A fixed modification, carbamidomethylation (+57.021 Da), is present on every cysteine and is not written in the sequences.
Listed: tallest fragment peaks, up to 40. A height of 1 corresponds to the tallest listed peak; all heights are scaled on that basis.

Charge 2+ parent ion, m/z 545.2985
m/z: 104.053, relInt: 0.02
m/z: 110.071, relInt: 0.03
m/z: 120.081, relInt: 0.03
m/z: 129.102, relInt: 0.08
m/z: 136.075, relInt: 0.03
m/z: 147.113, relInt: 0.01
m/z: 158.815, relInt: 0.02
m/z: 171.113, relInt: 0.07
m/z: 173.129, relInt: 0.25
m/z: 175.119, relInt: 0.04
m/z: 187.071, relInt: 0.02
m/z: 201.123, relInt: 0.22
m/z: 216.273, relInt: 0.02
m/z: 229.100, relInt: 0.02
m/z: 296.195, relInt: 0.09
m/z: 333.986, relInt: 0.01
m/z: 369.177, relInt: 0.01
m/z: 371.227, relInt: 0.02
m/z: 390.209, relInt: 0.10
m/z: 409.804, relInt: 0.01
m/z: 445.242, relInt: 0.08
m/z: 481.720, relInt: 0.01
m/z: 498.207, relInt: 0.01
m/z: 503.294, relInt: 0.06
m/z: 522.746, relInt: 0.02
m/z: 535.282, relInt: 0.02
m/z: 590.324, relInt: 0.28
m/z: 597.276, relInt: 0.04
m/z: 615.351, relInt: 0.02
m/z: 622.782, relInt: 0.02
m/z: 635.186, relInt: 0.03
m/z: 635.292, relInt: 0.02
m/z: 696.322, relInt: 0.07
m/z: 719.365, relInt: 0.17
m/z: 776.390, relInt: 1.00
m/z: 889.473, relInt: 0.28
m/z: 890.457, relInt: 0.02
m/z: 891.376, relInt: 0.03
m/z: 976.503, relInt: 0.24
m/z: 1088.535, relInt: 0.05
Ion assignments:
internal IG: 171.113
a(2)+: 173.129
y(1)+: 175.119
internal GE: 187.071
b(2)+: 201.123
b(3)-H2O+: 296.195
b(4)+: 371.227
y(3)+: 390.209
y(8)++: 445.242
y(4)+: 503.294
y(5)+: 590.324
y(6)+: 719.365
y(7)+: 776.390
y(8)+: 889.473
y(9)+: 976.503
Match: LSIGESITNR
Reliability: confident
Next best: none in contention
Mods: none | Molecular formula: C45H80N14O17 | Share of listed intensity explained: 81% | Cleavages seen: 8 of 9 | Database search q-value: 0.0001 | Species: Homo sapiens | Stretches of unproven order: T8-N9

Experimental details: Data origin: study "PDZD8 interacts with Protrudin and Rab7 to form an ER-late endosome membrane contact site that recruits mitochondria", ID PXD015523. The analysed material came from Homo sapiens. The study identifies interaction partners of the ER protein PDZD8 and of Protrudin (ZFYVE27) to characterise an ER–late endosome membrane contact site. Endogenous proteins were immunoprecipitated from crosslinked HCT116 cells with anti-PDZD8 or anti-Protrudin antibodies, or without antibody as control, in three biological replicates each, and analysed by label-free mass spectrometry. Recorded for this sample: strain: HCT116; material: cells; treatment: DSP crosslinking; extract: immunoprecipitation, on-bead tryptic digest. Digestion protease: trypsin. The mass spectrometer used for acquisition was Q Exactive Plus. The software merged each recognised isotope cluster into one peak at charge 1.